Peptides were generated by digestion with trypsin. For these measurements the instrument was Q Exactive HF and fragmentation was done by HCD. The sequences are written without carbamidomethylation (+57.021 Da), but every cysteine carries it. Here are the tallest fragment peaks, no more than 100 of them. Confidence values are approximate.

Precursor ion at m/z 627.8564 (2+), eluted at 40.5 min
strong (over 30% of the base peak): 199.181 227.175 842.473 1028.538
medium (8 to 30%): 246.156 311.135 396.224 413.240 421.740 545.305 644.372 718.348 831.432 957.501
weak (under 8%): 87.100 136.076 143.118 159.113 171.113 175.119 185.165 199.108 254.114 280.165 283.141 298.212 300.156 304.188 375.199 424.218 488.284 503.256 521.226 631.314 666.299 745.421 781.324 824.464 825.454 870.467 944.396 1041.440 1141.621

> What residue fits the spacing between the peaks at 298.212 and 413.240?
A gap of 115.028 fits aspartate (D), residue mass 115.027.

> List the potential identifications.
1) LIADPTVGIEAR (very high)

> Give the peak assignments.
mz,ion
143.118,internal GI-CO
171.113,internal GI
175.119,y1
199.108,internal PT
199.181,a2
227.175,b2
246.156,y2
298.212,b3
300.156,internal IAD
375.199,y3
413.240,b4
421.740,y8++
488.284,y4
545.305,y5
644.372,y6
745.421,y7
824.464,y8-H2O
825.454,y8-NH3
842.473,y8
957.501,y9
1028.538,y10
1141.621,y11